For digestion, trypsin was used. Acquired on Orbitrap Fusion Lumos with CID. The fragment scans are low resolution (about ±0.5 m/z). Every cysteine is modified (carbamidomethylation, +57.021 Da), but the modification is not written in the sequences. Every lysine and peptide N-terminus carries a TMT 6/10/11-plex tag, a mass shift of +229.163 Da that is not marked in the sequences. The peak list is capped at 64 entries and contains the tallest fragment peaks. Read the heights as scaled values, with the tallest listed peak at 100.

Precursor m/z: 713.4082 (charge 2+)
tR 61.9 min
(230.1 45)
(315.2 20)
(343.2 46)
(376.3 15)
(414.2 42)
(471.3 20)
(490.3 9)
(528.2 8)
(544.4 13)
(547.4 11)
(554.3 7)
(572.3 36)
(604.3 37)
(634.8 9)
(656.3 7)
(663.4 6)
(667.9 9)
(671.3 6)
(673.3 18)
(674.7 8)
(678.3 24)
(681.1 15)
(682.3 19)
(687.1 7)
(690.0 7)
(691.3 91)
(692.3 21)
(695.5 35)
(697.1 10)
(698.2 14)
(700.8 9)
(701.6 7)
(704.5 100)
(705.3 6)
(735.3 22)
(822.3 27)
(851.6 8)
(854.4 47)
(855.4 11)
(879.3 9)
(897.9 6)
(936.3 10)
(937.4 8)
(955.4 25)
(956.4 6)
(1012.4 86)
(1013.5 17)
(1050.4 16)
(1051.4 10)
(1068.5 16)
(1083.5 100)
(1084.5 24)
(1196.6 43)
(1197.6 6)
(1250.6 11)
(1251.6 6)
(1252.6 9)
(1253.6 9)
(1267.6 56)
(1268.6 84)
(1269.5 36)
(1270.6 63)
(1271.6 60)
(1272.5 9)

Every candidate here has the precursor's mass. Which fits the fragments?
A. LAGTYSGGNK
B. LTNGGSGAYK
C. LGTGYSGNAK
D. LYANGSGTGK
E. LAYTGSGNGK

Option A, LAGTYSGGNK. In terms of matched b and y ions, the counts are 18 for A, 4 for B, 5 for C, 7 for D and 13 for E.

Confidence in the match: secure
Fragment assignments: prec-H2O(2+) 704.5, y9 1083.5, y5 691.3, y8 1012.4, y6 854.4, b1 343.2, b2 414.2, y4 604.3, b4 572.3, b6 822.3, y7 955.4, y9 M+1 1084.5, b5 735.3, y5 M+1 692.3, a1 315.2, b3 471.3, y5-H2O 673.3, y8 M+1 1013.5, b9 1050.4, y1 376.3, a4 544.4, y6 M+1 855.4, y3 547.4, b9 M+1 1051.4, b8 936.3, b7 879.3, y2 490.3, b4-H2O 554.3, y7 M+1 956.4